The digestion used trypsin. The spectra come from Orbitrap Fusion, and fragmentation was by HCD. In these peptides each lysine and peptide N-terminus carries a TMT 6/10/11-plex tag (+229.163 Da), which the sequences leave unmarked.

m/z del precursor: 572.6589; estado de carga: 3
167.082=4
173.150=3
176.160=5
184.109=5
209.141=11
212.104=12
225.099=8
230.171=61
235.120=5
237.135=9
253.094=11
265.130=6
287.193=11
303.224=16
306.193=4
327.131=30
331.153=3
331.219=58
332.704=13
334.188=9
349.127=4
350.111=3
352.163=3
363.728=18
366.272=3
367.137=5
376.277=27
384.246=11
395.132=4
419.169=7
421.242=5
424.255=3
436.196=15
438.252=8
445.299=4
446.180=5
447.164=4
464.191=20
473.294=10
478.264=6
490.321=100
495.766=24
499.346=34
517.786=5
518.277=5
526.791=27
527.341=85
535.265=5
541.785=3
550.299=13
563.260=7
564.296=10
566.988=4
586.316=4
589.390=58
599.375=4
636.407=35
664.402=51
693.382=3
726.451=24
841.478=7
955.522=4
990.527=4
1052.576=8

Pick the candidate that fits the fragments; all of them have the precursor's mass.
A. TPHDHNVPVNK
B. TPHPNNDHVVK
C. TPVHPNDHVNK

The peptide is TPVHPNDHVNK (C). Looking at matched b and y ions, we get 6 for A, 3 for B and 20 for C.

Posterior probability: 99%
Peak assignments: 184.109 int PN-CO | 209.141 int VH-CO | 212.104 int PN | 225.099 int DH-CO | 230.171 cleaved tag | 235.120 int HP | 237.135 int VH | 253.094 int DH | 303.224 a1 | 327.131 int PND | 331.219 b1 | 332.704 b4²⁺ | 334.188 int PVH | 352.163 int DHV | 363.728 y4²⁺ | 367.137 int NDH | 376.277 y1 | 421.242 y5²⁺ | 438.252 b6²⁺ | 464.191 int HPND | 473.294 y2-NH3 | 478.264 y6²⁺ | 490.321 y2 | 495.766 b7²⁺ | 499.346 a3 | 517.786 y7-H2O²⁺ | 518.277 y7-NH3²⁺ | 526.791 y7²⁺ | 527.341 b3 | 563.260 int PNDHV | 564.296 b8²⁺ | 566.988 precursor-NH3³⁺ | 586.316 y8-H2O²⁺ | 589.390 y3 | 636.407 a4 | 664.402 b4 | 693.382 y10²⁺ | 726.451 y4 | 841.478 y5 | 955.522 y6 | 990.527 b7 | 1052.576 y7